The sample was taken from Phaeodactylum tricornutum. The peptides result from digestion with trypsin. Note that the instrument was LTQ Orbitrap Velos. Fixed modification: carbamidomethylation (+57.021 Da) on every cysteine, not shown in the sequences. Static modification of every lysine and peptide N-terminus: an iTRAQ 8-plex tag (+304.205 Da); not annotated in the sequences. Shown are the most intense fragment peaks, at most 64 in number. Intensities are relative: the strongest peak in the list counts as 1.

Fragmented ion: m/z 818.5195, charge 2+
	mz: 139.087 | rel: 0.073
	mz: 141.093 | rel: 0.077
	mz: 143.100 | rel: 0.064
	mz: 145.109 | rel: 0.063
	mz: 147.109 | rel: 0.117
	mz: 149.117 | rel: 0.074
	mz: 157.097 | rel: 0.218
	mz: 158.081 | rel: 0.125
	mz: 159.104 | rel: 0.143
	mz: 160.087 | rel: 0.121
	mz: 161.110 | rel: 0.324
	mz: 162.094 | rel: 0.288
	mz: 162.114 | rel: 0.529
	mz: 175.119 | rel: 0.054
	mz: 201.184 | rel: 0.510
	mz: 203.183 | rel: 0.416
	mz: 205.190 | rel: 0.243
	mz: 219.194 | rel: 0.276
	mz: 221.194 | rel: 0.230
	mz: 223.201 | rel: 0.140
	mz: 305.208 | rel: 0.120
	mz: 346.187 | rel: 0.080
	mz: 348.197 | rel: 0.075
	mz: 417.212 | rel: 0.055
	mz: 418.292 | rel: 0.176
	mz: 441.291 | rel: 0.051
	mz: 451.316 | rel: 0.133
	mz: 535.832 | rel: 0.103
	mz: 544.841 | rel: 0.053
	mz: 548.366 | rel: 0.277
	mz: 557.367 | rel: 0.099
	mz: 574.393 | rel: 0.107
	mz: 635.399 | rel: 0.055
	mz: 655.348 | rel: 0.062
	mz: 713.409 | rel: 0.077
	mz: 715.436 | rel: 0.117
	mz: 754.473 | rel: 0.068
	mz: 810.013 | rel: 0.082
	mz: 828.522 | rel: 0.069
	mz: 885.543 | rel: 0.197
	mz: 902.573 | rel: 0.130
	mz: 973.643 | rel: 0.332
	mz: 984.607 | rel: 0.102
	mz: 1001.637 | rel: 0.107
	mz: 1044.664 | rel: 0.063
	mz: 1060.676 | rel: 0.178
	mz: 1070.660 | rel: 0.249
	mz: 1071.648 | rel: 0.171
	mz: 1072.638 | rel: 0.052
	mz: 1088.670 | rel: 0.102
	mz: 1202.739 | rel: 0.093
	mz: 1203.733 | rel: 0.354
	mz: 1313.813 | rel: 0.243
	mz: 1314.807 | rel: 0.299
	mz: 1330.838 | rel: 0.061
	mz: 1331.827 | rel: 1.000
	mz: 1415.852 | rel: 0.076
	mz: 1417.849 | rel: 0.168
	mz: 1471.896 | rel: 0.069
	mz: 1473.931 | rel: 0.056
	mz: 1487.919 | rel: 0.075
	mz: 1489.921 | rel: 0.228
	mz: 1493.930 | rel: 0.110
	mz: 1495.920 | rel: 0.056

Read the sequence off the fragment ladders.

From precursor m/z 818.5195 and charge 2+, the neutral mass comes to 1635.024 Da.

y series, C-terminal end first, starting from the mass of water plus a proton (19.018):
y1 451.316: +432.298 = K(+304.21)
y2 548.366: +97.050 = P
y3 635.399: +87.033 = S
The gap from the last y ion to the whole peptide (MH+) is 1000.63, which corresponds to a stretch that the mass alone does not identify

b ions read from the N-terminal end; the starting point is a proton (1.007):
b1 418.292: +417.285 = L/I with the terminal +304.21
b2 574.393: +156.101 = R
b? 902.573: +328.180 = a stretch that the mass alone does not identify
b? 1001.637: +99.064 = V
b? 1088.670: +87.033 = S
(MH+ - H2O) less the final b ion: 529.35 = a gap that fits K(+304.21) + P (order open)

Putting the steps together: LR(328.180 Da)VSPK. This is not a full sequence. Read L as L or I.

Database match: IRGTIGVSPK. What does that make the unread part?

328.180 Da is GTIG, whose residues add up to 328.175.
Calculated mass 1635.029 Da; observed 1635.024 Da.

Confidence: 99%
Fragment assignments: 418.292 [b(1)] | 451.316 [y(1)] | 535.832 [b(8)-H2O²⁺] | 544.841 [b(8)²⁺] | 548.366 [y(2)] | 557.367 [b(2)-NH3] | 574.393 [b(2)] | 635.399 [y(3)] | 715.436 [b(4)-NH3] | 810.013 [precursor-NH3²⁺] | 828.522 [b(5)-NH3] | 885.543 [b(6)-NH3] | 902.573 [b(6)] | 973.643 [a(7)] | 984.607 [b(7)-NH3] | 1001.637 [b(7)] | 1060.676 [a(8)] | 1070.660 [b(8)-H2O] | 1071.648 [b(8)-NH3] | 1088.670 [b(8)]